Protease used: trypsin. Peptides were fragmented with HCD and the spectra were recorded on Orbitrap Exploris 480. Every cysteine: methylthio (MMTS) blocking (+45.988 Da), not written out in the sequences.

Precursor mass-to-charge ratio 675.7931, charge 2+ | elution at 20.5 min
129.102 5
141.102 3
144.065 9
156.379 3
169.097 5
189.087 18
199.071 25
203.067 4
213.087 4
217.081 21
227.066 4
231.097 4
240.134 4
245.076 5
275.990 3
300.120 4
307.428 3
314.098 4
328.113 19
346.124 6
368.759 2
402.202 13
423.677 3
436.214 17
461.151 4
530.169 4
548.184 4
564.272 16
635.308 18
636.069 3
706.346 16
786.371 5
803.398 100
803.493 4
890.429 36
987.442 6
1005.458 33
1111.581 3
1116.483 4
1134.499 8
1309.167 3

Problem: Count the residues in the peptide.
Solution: It contains 13 residues.

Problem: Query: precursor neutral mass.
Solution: That works out to 1349.572 Da: (m/z − 1.00728) × 2.

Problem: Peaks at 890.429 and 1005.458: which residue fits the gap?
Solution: That is a gap of 115.029, so it matches aspartate (D) (residue mass 115.027).

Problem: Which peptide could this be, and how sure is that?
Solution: DTEDSPAAQSSSR (confidence 0.99)

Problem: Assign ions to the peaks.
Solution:
mz,ion
436.214,y4
564.272,y5
635.308,y6
706.346,y7
803.398,y8
402.202,y8 2+
890.429,y9
1005.458,y10
1134.499,y11
217.081,b2
346.124,b3
461.151,b4
548.184,b5
786.371,y8-NH3
987.442,y10-H2O
1116.483,y11-H2O
199.071,b2-H2O
328.113,b3-H2O
530.169,b5-H2O
189.087,a2
141.102,internal-PA-CO
169.097,internal-PA
203.067,internal-DS
213.087,internal-TE-H2O
227.066,internal-ED-H2O
231.097,internal-TE
240.134,internal-PAA
245.076,internal-ED
300.120,internal-DSP

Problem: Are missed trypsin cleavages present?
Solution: There are none.